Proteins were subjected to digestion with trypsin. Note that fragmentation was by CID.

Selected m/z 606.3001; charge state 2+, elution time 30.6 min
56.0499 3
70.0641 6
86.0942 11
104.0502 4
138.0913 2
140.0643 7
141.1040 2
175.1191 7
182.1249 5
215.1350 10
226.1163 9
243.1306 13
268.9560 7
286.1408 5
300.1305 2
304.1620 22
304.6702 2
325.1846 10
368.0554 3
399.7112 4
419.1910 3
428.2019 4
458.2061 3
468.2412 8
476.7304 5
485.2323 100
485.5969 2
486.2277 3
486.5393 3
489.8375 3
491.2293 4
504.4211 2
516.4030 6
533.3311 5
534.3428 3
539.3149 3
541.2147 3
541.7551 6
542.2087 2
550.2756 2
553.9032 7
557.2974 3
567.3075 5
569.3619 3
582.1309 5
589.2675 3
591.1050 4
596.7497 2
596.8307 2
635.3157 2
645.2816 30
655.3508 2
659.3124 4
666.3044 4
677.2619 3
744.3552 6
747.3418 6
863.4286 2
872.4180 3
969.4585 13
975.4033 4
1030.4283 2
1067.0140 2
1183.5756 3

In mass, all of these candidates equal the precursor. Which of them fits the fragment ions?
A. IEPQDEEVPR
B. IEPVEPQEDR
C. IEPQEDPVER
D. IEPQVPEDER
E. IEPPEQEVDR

D (IEPQVPEDER).

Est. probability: 0.99
Ions assigned:
| m/z | ion |
|---|---|
| 175.1191 | y1 |
| 304.1620 | y2 |
| 419.1910 | y3 |
| 645.2816 | y5 |
| 744.3552 | y6 |
| 872.4180 | y7 |
| 969.4585 | y8 |
| 485.2323 | y8++ |
| 243.1306 | b2 |
| 468.2412 | b4 |
| 567.3075 | b5 |
| 428.2019 | y7-NH3++ |
| 476.7304 | y8-NH3++ |
| 215.1350 | a2 |
| 539.3149 | a5 |
| 226.1163 | int. PQ |
| 325.1846 | int. PQV |
| 666.3044 | int. PQVPED |
| 70.0641 | immonium P |
| 86.0942 | immonium L/I |